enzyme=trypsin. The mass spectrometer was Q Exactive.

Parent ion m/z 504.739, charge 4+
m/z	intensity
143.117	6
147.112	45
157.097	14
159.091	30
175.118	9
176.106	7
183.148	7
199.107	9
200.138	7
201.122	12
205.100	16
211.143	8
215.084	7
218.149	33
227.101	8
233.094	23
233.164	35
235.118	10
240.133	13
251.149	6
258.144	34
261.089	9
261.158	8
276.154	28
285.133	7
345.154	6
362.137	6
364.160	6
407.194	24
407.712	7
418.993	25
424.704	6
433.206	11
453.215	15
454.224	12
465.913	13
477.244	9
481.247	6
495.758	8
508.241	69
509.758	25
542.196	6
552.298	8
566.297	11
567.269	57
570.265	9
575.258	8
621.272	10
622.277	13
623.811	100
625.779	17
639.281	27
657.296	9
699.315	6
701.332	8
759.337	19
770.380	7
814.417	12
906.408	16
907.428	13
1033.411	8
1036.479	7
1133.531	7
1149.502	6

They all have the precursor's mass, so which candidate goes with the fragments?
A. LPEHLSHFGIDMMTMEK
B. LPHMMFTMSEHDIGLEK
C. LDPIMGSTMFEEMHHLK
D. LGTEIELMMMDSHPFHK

Option A.

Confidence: confident
Fragment matches: b11 2+ (623.811) | y4 (508.241) | y1 (147.112) | y2-H2O (258.144) | y2 (276.154) | y5 (639.281) | b9 2+ (509.758) | y3 (407.194) | internal-MT (233.094) | internal-MT-CO (205.100) | internal-LS (201.122) | b7 (814.417) | b10 2+ (566.297) | internal-FGID (433.206) | y5-H2O (621.272) | b4 (477.244) | internal-PE-CO (199.107) | internal-ME (261.089) | b2 (211.143) | internal-PEHLSH (701.332) | internal-PE (227.101) | internal-HF (285.133) | internal-MT-H2O (215.084) | b7 2+ (407.712) | a2 (183.148) | b8 2+ (481.247) | internal-TME (362.137) | internal-HL (251.149) | internal-PEH (364.160)